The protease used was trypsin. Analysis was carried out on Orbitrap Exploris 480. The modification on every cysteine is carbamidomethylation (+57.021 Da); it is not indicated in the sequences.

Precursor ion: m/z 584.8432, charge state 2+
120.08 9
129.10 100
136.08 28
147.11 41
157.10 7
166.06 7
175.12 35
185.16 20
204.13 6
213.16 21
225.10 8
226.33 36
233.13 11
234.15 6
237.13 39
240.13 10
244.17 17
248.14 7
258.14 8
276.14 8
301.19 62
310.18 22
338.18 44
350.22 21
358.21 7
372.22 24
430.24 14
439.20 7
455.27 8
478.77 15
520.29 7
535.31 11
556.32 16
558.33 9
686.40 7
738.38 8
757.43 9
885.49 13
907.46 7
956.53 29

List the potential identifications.
VLAGAAQKPASR (almost certain, 99%)

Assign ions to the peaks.
175.12 (y1), 185.16 (a2), 213.16 (b2), 430.24 (y4), 478.77 (y10(2+)), 535.31 (y11(2+)), 558.33 (y5), 686.40 (y6), 757.43 (y7), 885.49 (y9), 956.53 (y10)

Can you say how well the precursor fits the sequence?
Computed m/z 584.8435, giving -0.5 ppm error.